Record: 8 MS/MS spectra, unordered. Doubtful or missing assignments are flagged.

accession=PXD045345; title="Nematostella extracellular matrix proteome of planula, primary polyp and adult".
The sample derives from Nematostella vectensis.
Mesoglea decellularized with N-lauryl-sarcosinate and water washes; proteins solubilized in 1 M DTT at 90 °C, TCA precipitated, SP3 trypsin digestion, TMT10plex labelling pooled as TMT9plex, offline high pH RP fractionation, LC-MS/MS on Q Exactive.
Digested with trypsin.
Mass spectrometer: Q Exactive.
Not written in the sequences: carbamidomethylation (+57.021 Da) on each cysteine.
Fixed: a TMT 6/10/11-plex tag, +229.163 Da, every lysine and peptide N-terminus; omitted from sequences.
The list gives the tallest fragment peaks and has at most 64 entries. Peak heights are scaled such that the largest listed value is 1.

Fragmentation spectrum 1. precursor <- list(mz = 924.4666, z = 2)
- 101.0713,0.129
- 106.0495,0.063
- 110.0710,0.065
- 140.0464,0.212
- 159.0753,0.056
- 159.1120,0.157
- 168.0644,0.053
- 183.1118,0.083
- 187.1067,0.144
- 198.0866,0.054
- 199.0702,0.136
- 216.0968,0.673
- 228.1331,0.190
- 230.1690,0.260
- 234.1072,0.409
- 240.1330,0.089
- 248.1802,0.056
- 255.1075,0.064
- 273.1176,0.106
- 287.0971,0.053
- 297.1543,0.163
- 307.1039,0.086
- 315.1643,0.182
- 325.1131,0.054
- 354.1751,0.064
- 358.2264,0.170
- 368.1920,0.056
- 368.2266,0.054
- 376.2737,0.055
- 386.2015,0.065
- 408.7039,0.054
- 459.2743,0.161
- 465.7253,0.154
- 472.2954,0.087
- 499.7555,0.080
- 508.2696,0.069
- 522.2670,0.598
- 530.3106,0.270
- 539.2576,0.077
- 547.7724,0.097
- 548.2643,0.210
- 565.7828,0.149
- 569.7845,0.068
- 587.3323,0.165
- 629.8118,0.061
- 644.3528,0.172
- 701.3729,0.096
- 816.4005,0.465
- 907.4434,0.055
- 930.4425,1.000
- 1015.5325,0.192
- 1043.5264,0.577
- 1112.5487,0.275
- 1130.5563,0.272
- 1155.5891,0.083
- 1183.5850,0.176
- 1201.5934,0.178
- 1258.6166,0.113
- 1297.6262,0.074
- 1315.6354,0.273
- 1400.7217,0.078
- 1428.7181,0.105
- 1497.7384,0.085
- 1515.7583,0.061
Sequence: QTAGGGDNISAGGLSVQS
Estimated confidence: very strong
Precursor error: -2.0 ppm
Residues the ladder does not order: none
Peaks accounted for:
- 101.0713,0.129 <imm. Q>
- 106.0495,0.063 <y1>
- 110.0710,0.065 <unassigned>
- 140.0464,0.212 <unassigned>
- 159.0753,0.056 <internal-SA>
- 159.1120,0.157 <internal-SV-CO>
- 168.0644,0.053 <unassigned>
- 183.1118,0.083 <unassigned>
- 187.1067,0.144 <internal-SV>
- 198.0866,0.054 <unassigned>
- 199.0702,0.136 <unassigned>
- 216.0968,0.673 <y2-H2O>
- 228.1331,0.190 <internal-NI>
- 230.1690,0.260 <intact tag>
- 234.1072,0.409 <y2>
- 240.1330,0.089 <unassigned>
- 248.1802,0.056 <unassigned>
- 255.1075,0.064 <unassigned>
- 273.1176,0.106 <internal-SAGG>
- 287.0971,0.053 <internal-GDN>
- 297.1543,0.163 <unassigned>
- 307.1039,0.086 <unassigned>
- 315.1643,0.182 <y3-H2O>
- 325.1131,0.054 <unassigned>
- 354.1751,0.064 <unassigned>
- 358.2264,0.170 <b1>
- 368.1920,0.056 <unassigned>
- 368.2266,0.054 <unassigned>
- 376.2737,0.055 <unassigned>
- 386.2015,0.065 <internal-NISA>
- 408.7039,0.054 <unassigned>
- 459.2743,0.161 <b2>
- 465.7253,0.154 <unassigned>
- 472.2954,0.087 <unassigned>
- 499.7555,0.080 <unassigned>
- 508.2696,0.069 <unassigned>
- 522.2670,0.598 <unassigned>
- 530.3106,0.270 <b3>
- 539.2576,0.077 <unassigned>
- 547.7724,0.097 <unassigned>
- 548.2643,0.210 <unassigned>
- 565.7828,0.149 <unassigned>
- 569.7845,0.068 <unassigned>
- 587.3323,0.165 <b4>
- 629.8118,0.061 <unassigned>
- 644.3528,0.172 <b5>
- 701.3729,0.096 <b6>
- 816.4005,0.465 <b7>
- 907.4434,0.055 <unassigned>
- 930.4425,1.000 <b8>
- 1015.5325,0.192 <a9>
- 1043.5264,0.577 <b9>
- 1112.5487,0.275 <b10-H2O>
- 1130.5563,0.272 <b10>
- 1155.5891,0.083 <unassigned>
- 1183.5850,0.176 <b11-H2O>
- 1201.5934,0.178 <b11>
- 1258.6166,0.113 <b12>
- 1297.6262,0.074 <b13-H2O>
- 1315.6354,0.273 <b13>
- 1400.7217,0.078 <a14>
- 1428.7181,0.105 <b14>
- 1497.7384,0.085 <b15-H2O>
- 1515.7583,0.061 <b15>

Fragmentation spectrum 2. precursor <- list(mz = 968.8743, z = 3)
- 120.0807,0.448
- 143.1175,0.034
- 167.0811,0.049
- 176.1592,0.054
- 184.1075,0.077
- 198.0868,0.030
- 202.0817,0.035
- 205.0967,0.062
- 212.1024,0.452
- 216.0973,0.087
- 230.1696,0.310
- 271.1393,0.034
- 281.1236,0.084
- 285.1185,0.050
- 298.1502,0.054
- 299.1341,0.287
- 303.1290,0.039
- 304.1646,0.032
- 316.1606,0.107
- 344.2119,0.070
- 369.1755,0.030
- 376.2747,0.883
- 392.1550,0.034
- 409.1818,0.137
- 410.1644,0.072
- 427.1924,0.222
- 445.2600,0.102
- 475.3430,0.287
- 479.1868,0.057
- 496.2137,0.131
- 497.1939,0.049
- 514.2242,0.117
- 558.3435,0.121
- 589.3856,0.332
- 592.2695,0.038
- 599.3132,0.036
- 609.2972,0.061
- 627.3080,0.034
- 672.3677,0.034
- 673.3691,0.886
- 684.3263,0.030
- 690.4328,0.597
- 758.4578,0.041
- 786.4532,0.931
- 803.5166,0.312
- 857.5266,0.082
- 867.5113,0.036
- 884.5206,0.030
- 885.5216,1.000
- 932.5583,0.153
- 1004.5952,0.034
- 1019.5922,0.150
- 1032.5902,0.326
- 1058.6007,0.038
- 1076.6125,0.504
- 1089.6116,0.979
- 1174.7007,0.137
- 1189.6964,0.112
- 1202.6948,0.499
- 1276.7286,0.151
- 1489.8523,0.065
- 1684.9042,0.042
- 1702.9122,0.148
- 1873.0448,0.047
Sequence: NTLDLVFGIPNSQSLGSEITNVK
Estimated confidence: very strong
Precursor error: +0.0 ppm
Residues the ladder does not order: P10-Q13
Peaks accounted for:
- 120.0807,0.448 <imm. F>
- 143.1175,0.034 <unassigned>
- 167.0811,0.049 <unassigned>
- 176.1592,0.054 <unassigned>
- 184.1075,0.077 <internal-PN-CO>
- 198.0868,0.030 <internal-SQ-H2O>
- 202.0817,0.035 <internal-NS>
- 205.0967,0.062 <internal-FG>
- 212.1024,0.452 <internal-PN>
- 216.0973,0.087 <internal-SQ>
- 230.1696,0.310 <intact tag>
- 271.1393,0.034 <unassigned>
- 281.1236,0.084 <internal-PNS-H2O>
- 285.1185,0.050 <internal-SQS-H2O>
- 298.1502,0.054 <unassigned>
- 299.1341,0.287 <internal-PNS>
- 303.1290,0.039 <internal-SQS>
- 304.1646,0.032 <internal-VFG>
- 316.1606,0.107 <unassigned>
- 344.2119,0.070 <b1>
- 369.1755,0.030 <unassigned>
- 376.2747,0.883 <y1>
- 392.1550,0.034 <unassigned>
- 409.1818,0.137 <unassigned>
- 410.1644,0.072 <unassigned>
- 427.1924,0.222 <internal-PNSQ>
- 445.2600,0.102 <b2>
- 475.3430,0.287 <y2>
- 479.1868,0.057 <unassigned>
- 496.2137,0.131 <unassigned>
- 497.1939,0.049 <unassigned>
- 514.2242,0.117 <internal-PNSQS>
- 558.3435,0.121 <b3>
- 589.3856,0.332 <y3>
- 592.2695,0.038 <unassigned>
- 599.3132,0.036 <unassigned>
- 609.2972,0.061 <unassigned>
- 627.3080,0.034 <internal-PNSQSL>
- 672.3677,0.034 <unassigned>
- 673.3691,0.886 <b4>
- 684.3263,0.030 <unassigned>
- 690.4328,0.597 <y4>
- 758.4578,0.041 <a5>
- 786.4532,0.931 <b5>
- 803.5166,0.312 <y5>
- 857.5266,0.082 <a6>
- 867.5113,0.036 <b6-H2O>
- 884.5206,0.030 <unassigned>
- 885.5216,1.000 <b6>
- 932.5583,0.153 <y6>
- 1004.5952,0.034 <a7>
- 1019.5922,0.150 <y7>
- 1032.5902,0.326 <b7>
- 1058.6007,0.038 <y8-H2O>
- 1076.6125,0.504 <y8>
- 1089.6116,0.979 <b8>
- 1174.7007,0.137 <a9>
- 1189.6964,0.112 <y9>
- 1202.6948,0.499 <b9>
- 1276.7286,0.151 <y10>
- 1489.8523,0.065 <unassigned>
- 1684.9042,0.042 <y14-H2O>
- 1702.9122,0.148 <y14>
- 1873.0448,0.047 <unassigned>

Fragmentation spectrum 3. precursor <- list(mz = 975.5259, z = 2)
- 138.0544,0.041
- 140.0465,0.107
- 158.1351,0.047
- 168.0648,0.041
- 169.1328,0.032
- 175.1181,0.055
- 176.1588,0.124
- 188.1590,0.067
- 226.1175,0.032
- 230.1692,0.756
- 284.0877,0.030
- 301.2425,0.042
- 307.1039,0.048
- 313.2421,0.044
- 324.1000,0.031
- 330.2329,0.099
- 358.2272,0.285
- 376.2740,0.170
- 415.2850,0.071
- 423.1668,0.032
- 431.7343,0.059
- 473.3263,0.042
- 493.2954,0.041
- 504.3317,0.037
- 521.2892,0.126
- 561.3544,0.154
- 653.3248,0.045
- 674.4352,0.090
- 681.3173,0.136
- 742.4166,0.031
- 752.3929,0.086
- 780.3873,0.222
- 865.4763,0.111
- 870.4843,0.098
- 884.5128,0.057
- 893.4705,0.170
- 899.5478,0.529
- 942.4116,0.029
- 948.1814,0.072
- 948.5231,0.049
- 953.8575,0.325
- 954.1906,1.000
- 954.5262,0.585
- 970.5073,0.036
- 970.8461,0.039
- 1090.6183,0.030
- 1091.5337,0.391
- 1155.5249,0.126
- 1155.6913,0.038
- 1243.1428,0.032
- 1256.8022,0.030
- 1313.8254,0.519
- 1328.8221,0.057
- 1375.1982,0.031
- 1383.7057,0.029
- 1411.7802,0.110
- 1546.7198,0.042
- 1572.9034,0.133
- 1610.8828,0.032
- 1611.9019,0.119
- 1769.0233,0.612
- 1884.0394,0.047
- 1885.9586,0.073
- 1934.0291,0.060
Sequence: no confident match

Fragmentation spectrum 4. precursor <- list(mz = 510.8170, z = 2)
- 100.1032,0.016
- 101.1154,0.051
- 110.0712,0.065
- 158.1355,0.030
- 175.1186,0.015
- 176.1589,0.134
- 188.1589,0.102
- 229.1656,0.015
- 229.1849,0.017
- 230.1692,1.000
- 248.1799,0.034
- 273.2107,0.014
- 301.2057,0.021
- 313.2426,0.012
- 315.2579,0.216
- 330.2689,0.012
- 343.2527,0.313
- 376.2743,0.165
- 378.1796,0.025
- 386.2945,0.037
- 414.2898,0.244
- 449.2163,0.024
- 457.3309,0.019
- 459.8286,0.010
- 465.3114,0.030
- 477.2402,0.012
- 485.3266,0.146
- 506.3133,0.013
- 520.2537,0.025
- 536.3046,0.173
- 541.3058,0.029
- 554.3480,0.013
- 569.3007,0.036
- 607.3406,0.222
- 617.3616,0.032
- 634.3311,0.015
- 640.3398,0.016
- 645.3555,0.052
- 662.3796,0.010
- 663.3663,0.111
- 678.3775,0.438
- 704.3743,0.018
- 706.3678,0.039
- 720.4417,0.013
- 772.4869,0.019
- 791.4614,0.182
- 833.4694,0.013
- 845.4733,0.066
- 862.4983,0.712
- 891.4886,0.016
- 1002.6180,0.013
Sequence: no confident match

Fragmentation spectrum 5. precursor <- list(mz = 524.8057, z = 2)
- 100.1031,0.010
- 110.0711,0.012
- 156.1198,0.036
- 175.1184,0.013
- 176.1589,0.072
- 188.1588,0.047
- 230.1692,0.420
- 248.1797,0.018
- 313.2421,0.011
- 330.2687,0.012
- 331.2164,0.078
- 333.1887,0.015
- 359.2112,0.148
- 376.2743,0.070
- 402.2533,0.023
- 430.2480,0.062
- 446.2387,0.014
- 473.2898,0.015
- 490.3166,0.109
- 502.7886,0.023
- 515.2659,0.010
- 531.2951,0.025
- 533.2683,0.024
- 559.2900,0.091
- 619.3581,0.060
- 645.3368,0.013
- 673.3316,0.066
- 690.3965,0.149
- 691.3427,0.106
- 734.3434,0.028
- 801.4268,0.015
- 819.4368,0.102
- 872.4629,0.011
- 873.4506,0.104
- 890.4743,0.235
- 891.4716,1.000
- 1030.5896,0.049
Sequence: unknown

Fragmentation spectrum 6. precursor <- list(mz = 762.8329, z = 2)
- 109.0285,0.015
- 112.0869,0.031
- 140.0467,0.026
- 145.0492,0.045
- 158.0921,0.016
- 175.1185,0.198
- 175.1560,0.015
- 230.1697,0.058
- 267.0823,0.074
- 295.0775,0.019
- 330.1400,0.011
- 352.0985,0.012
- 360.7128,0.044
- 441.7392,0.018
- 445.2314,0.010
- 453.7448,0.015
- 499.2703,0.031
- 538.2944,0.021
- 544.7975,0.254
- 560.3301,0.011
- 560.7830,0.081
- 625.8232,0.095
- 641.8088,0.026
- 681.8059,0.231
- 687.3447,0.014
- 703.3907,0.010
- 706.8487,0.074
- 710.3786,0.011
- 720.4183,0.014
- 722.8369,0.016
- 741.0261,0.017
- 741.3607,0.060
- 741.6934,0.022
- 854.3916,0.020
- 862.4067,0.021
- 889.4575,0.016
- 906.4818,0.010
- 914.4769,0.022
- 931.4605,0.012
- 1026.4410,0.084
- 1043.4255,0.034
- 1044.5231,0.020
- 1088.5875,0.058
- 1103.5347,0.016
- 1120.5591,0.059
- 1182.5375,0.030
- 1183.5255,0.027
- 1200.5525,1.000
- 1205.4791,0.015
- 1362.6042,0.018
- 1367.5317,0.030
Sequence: no confident match

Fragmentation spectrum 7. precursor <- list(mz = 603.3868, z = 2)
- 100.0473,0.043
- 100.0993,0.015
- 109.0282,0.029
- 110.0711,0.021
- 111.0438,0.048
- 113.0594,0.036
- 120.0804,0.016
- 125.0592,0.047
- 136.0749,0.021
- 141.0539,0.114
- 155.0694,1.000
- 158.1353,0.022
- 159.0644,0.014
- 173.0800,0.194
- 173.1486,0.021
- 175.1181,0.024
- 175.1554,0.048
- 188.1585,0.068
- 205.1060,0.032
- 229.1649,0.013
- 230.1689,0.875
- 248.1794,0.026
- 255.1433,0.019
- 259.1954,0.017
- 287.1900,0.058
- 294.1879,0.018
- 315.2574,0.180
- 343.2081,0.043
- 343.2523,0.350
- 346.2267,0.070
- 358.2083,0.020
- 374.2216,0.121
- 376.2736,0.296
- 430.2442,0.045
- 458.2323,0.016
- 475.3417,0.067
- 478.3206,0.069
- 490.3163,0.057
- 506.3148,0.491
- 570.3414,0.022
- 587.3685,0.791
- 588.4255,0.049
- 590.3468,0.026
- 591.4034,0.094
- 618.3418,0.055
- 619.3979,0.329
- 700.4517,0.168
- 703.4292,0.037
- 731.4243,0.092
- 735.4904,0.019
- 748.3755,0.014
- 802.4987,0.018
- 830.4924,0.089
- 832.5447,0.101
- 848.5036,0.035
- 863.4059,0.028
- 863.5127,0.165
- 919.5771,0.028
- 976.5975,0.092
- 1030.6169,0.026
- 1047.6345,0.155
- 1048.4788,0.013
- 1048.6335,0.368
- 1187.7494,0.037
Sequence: GSPFLVK
Estimated confidence: strong
Precursor error: +0.4 ppm
Residues the ladder does not order: none
Peaks accounted for:
- 100.0473,0.043 <unassigned>
- 100.0993,0.015 <unassigned>
- 109.0282,0.029 <unassigned>
- 110.0711,0.021 <unassigned>
- 111.0438,0.048 <unassigned>
- 113.0594,0.036 <unassigned>
- 120.0804,0.016 <imm. F>
- 125.0592,0.047 <unassigned>
- 136.0749,0.021 <unassigned>
- 141.0539,0.114 <unassigned>
- 155.0694,1.000 <unassigned>
- 158.1353,0.022 <unassigned>
- 159.0644,0.014 <unassigned>
- 173.0800,0.194 <unassigned>
- 173.1486,0.021 <unassigned>
- 175.1181,0.024 <unassigned>
- 175.1554,0.048 <unassigned>
- 188.1585,0.068 <unassigned>
- 205.1060,0.032 <unassigned>
- 229.1649,0.013 <unassigned>
- 230.1689,0.875 <intact tag>
- 248.1794,0.026 <unassigned>
- 255.1433,0.019 <unassigned>
- 259.1954,0.017 <a1>
- 287.1900,0.058 <b1>
- 294.1879,0.018 <unassigned>
- 315.2574,0.180 <unassigned>
- 343.2081,0.043 <unassigned>
- 343.2523,0.350 <unassigned>
- 346.2267,0.070 <a2>
- 358.2083,0.020 <unassigned>
- 374.2216,0.121 <b2>
- 376.2736,0.296 <y1>
- 430.2442,0.045 <unassigned>
- 458.2323,0.016 <unassigned>
- 475.3417,0.067 <y2>
- 478.3206,0.069 <unassigned>
- 490.3163,0.057 <unassigned>
- 506.3148,0.491 <unassigned>
- 570.3414,0.022 <unassigned>
- 587.3685,0.791 <unassigned>
- 588.4255,0.049 <y3>
- 590.3468,0.026 <a4>
- 591.4034,0.094 <unassigned>
- 618.3418,0.055 <b4>
- 619.3979,0.329 <unassigned>
- 700.4517,0.168 <unassigned>
- 703.4292,0.037 <a5>
- 731.4243,0.092 <b5>
- 735.4904,0.019 <y4>
- 748.3755,0.014 <unassigned>
- 802.4987,0.018 <a6>
- 830.4924,0.089 <b6>
- 832.5447,0.101 <y5>
- 848.5036,0.035 <unassigned>
- 863.4059,0.028 <unassigned>
- 863.5127,0.165 <unassigned>
- 919.5771,0.028 <y6>
- 976.5975,0.092 <unassigned>
- 1030.6169,0.026 <unassigned>
- 1047.6345,0.155 <unassigned>
- 1048.4788,0.013 <unassigned>
- 1048.6335,0.368 <unassigned>
- 1187.7494,0.037 <unassigned>

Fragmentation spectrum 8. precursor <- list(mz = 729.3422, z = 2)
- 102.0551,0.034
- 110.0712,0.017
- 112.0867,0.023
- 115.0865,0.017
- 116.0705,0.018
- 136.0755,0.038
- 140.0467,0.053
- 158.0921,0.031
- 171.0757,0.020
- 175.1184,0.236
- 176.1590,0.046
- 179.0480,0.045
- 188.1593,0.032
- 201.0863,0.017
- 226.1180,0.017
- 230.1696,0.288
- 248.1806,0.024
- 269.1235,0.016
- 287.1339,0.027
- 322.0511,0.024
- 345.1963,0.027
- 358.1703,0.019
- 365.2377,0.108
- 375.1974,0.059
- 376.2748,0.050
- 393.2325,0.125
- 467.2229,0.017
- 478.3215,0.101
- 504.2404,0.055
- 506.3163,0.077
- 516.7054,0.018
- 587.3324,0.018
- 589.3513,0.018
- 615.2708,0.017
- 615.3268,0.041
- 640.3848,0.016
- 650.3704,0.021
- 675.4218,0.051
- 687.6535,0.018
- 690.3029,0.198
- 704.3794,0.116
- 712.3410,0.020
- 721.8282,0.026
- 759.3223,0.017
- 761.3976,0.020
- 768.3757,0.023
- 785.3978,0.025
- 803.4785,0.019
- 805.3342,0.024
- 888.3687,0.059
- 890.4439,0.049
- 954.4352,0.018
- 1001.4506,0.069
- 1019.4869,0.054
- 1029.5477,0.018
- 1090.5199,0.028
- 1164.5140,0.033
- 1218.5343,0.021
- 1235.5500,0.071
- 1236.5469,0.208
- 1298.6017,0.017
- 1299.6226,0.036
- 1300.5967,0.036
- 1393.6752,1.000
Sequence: YIM(+15.99)DGEEAER
Estimated confidence: strong
Precursor error: -0.6 ppm
Residues the ladder does not order: G5-E6, A8-E9
Peaks accounted for:
- 102.0551,0.034 <imm. E>
- 110.0712,0.017 <unassigned>
- 112.0867,0.023 <imm. R-NH3>
- 115.0865,0.017 <unassigned>
- 116.0705,0.018 <unassigned>
- 136.0755,0.038 <imm. Y>
- 140.0467,0.053 <unassigned>
- 158.0921,0.031 <y1-NH3>
- 171.0757,0.020 <unassigned>
- 175.1184,0.236 <y1>
- 176.1590,0.046 <unassigned>
- 179.0480,0.045 <unassigned>
- 188.1593,0.032 <unassigned>
- 201.0863,0.017 <unassigned>
- 226.1180,0.017 <unassigned>
- 230.1696,0.288 <intact tag>
- 248.1806,0.024 <unassigned>
- 269.1235,0.016 <unassigned>
- 287.1339,0.027 <y2-NH3>
- 322.0511,0.024 <unassigned>
- 345.1963,0.027 <unassigned>
- 358.1703,0.019 <y3-NH3>
- 365.2377,0.108 <a1>
- 375.1974,0.059 <y3>
- 376.2748,0.050 <unassigned>
- 393.2325,0.125 <b1>
- 467.2229,0.017 <unassigned>
- 478.3215,0.101 <a2>
- 504.2404,0.055 <y4>
- 506.3163,0.077 <b2>
- 516.7054,0.018 <unassigned>
- 587.3324,0.018 <unassigned>
- 589.3513,0.018 <b3-CH4SO>
- 615.2708,0.017 <y5-H2O>
- 615.3268,0.041 <unassigned>
- 640.3848,0.016 <unassigned>
- 650.3704,0.021 <unassigned>
- 675.4218,0.051 <unassigned>
- 687.6535,0.018 <unassigned>
- 690.3029,0.198 <y6>
- 704.3794,0.116 <b4-CH4SO>
- 712.3410,0.020 <unassigned>
- 721.8282,0.026 <unassigned>
- 759.3223,0.017 <unassigned>
- 761.3976,0.020 <b5-CH4SO>
- 768.3757,0.023 <b4>
- 785.3978,0.025 <unassigned>
- 803.4785,0.019 <unassigned>
- 805.3342,0.024 <y7>
- 888.3687,0.059 <y8-CH4SO>
- 890.4439,0.049 <b6-CH4SO>
- 954.4352,0.018 <b6>
- 1001.4506,0.069 <y9-CH4SO>
- 1019.4869,0.054 <b7-CH4SO>
- 1029.5477,0.018 <unassigned>
- 1090.5199,0.028 <b8-CH4SO>
- 1164.5140,0.033 <unassigned>
- 1218.5343,0.021 <unassigned>
- 1235.5500,0.071 <unassigned>
- 1236.5469,0.208 <unassigned>
- 1298.6017,0.017 <unassigned>
- 1299.6226,0.036 <unassigned>
- 1300.5967,0.036 <unassigned>
- 1393.6752,1.000 <unassigned>